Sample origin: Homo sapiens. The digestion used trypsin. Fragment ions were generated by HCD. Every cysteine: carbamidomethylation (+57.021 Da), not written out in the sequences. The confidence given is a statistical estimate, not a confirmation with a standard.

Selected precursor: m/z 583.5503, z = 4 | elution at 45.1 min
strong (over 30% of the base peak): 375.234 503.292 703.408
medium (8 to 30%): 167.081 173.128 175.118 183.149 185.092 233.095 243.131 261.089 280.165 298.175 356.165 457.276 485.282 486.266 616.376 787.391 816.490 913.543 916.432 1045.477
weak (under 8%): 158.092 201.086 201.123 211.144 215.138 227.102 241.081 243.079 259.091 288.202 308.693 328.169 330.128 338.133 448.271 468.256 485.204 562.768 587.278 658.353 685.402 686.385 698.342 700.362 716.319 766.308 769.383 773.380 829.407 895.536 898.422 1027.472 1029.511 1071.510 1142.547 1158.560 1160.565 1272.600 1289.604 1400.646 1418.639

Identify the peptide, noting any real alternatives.
#1 EMLESIRETAEEPLSIQSLR: 0.99

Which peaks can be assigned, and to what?
y1-NH3+ = 158.092 | internal SI-CO = 173.128 | y1+ = 175.118 | internal PL-CO = 183.149 | internal AE = 201.086 | internal SI = 201.123 | internal PL = 211.144 | internal LE-CO = 215.138 | internal EP = 227.102 | a2+ = 233.095 | internal EE-H2O = 241.081 | b2-H2O+ = 243.079 | internal LE = 243.131 | internal EE = 259.091 | b2+ = 261.089 | internal PLS-H2O = 280.165 | y2+ = 288.202 | internal PLS = 298.175 | y5++ = 308.693 | internal AEE = 330.128 | b3-H2O+ = 356.165 | y3+ = 375.234 | y8-H2O++ = 448.271 | y8++ = 457.276 | b4-H2O+ = 485.204 | y4-H2O+ = 485.282 | y4-NH3+ = 486.266 | y4+ = 503.292 | y5+ = 616.376 | y6-H2O+ = 685.402 | y6-NH3+ = 686.385 | y6+ = 703.408 | y7+ = 816.490 | y8-H2O+ = 895.536 | y8+ = 913.543 | b9-H2O+ = 1071.510 | b10-H2O+ = 1142.547 | b10+ = 1160.565 | b11+ = 1289.604 | b12+ = 1418.639

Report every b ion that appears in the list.
b2, b10, b11 and b12.

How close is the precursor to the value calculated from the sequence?
Using the theoretical m/z of 583.5520, one obtains an error of -2.9 ppm.

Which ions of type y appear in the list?
y1, y2, y3, y4, y5, y6, y7 and y8.